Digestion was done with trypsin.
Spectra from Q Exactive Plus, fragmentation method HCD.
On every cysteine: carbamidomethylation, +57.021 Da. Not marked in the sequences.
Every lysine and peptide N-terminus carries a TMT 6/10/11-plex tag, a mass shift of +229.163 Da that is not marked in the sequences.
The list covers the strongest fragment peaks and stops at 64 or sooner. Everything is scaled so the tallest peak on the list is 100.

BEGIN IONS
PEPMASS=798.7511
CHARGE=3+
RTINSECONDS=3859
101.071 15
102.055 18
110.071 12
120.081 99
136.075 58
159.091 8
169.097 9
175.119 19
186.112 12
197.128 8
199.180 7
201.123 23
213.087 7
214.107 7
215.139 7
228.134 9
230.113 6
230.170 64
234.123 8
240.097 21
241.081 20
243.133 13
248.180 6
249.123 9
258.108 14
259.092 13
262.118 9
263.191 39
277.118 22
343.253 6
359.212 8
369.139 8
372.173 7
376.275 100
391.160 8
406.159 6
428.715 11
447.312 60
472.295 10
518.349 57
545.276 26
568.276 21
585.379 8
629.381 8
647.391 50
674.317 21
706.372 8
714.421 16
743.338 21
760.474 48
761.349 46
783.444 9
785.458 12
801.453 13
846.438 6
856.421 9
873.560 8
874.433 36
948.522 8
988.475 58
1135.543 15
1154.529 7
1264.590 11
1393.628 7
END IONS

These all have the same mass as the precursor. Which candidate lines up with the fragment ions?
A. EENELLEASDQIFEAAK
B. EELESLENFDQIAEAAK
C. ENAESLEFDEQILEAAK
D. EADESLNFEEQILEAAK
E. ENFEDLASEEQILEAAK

D
Per candidate, the matched b and y ions number 5 for A, 5 for B, 9 for C, 15 for D and 10 for E.

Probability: 99%
Interpreted peaks: 376.275 -> y1, 447.312 -> y2, 518.349 -> y3, 647.391 -> y4, 760.474 -> y5, 873.560 -> y6, 359.212 -> b1, 545.276 -> b3, 674.317 -> b4, 761.349 -> b5, 874.433 -> b6, 988.475 -> b7, 1135.543 -> b8, 1264.590 -> b9, 1393.628 -> b10, 629.381 -> y4-H2O, 743.338 -> b5-H2O, 856.421 -> b6-H2O, 846.438 -> a6, 201.123 -> internal SL, 215.139 -> internal LE-CO, 228.134 -> internal LN, 230.113 -> internal EQ-CO, 234.123 -> internal NF-CO, 240.097 -> internal EQ-H2O, 241.081 -> internal EE-H2O, 243.133 -> internal LE, 249.123 -> internal FE-CO, 258.108 -> internal EQ, 259.092 -> internal EE, 262.118 -> internal NF, 277.118 -> internal FE, 391.160 -> internal NFE, 406.159 -> internal FEE, 101.071 -> Q immonium, 102.055 -> E immonium, 120.081 -> F immonium, 230.170 -> whole tag